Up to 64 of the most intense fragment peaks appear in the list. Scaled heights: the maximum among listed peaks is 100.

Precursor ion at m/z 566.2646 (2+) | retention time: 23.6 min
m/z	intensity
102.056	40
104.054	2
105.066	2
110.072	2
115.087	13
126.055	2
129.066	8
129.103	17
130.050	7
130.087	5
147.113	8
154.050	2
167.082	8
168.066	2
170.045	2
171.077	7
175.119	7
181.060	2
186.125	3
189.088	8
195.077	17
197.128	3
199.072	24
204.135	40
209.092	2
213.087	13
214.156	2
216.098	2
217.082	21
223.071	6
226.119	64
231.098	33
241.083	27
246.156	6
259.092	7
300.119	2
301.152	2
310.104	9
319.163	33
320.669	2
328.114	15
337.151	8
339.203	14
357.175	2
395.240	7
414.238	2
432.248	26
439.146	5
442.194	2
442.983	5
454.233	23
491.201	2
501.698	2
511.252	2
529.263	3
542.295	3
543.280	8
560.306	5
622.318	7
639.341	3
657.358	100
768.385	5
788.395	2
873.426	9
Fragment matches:
| m/z | ion |
|---|---|
| 102.056 | a_1 |
| 129.103 | y_1-H2O |
| 130.087 | y_1-NH3 |
| 147.113 | y_1 |
| 186.125 | y_2-H2O |
| 189.088 | internal-ES-CO |
| 199.072 | internal-ES-H2O |
| 204.135 | y_2 |
| 217.082 | internal-ES |
| 226.119 | internal-PQ |
| 231.098 | a_2 |
| 241.083 | b_2-H2O |
| 259.092 | b_2 |
| 301.152 | y_3-H2O |
| 319.163 | y_3 |
| 320.669 | y_6-NH3++ |
| 328.114 | b_3-H2O |
| 339.203 | internal-PQI |
| 357.175 | internal-QID |
| 414.238 | y_4-H2O |
| 432.248 | y_4 |
| 442.194 | internal-SEPQ |
| 454.233 | internal-PQID |
| 511.252 | internal-PQIDG |
| 542.295 | y_5-H2O |
| 543.280 | y_5-NH3 |
| 560.306 | y_5 |
| 639.341 | y_6-H2O |
| 657.358 | y_6 |
| 768.385 | y_7-H2O |
| 873.426 | y_8 |
Interpretation: EESEPQIDGK
Estimated confidence: high, 99%
Competing matches: nothing close
Precursor error: +4.9 ppm
Explained intensity: 77%
Bonds covered: 7 of 9
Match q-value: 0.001
Neutral mass: 1130.515 Da
Residues the ladder does not order: S3-E4

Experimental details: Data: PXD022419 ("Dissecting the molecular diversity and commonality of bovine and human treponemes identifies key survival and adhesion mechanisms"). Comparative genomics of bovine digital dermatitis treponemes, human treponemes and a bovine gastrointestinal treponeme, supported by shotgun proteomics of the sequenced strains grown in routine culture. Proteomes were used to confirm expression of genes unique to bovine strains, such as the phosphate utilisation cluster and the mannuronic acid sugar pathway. Experimental condition: material: cell pellet. Digestion enzyme: trypsin. The peptides were measured on Q Exactive.